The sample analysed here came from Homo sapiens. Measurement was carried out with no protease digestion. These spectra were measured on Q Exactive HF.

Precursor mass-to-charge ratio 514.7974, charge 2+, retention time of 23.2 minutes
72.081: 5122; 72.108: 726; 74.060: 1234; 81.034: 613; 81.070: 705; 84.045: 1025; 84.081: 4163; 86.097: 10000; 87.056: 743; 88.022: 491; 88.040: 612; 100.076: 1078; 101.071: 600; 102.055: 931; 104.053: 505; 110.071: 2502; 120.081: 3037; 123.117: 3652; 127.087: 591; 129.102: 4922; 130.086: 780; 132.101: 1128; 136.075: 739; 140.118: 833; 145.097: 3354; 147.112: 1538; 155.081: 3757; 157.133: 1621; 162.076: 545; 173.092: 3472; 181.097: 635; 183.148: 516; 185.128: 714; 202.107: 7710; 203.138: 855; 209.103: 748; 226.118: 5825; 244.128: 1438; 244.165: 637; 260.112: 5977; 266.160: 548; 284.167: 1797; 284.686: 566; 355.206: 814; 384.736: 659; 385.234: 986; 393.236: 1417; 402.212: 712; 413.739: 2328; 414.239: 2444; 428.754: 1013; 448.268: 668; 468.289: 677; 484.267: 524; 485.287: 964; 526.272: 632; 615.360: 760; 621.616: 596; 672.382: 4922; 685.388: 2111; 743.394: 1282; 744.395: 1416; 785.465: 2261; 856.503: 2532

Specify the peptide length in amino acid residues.
The peptide has 10 residues.

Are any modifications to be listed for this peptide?
No, none.

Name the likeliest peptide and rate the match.
ATALGFLAHK
Confidence: almost certain, 99%

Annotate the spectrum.
74.06 [imm. T] | 84.08 [imm. K-NH3] | 86.10 [imm. L/I] | 110.07 [imm. H] | 120.08 [imm. F] | 129.10 [y1-H2O] | 130.09 [y1-NH3] | 145.10 [a2] | 147.11 [y1] | 155.08 [b2-H2O] | 157.13 [internal AL-CO] | 173.09 [b2] | 185.13 [internal AL] | 209.10 [internal AH] | 226.12 [b3-H2O] | 244.13 [b3] | 266.16 [y2-H2O] | 284.17 [y2] | 355.21 [y3] | 393.24 [y7++] | 428.75 [y8++] | 468.29 [y4] | 615.36 [y5] | 672.38 [y6] | 785.47 [y7] | 856.50 [y8]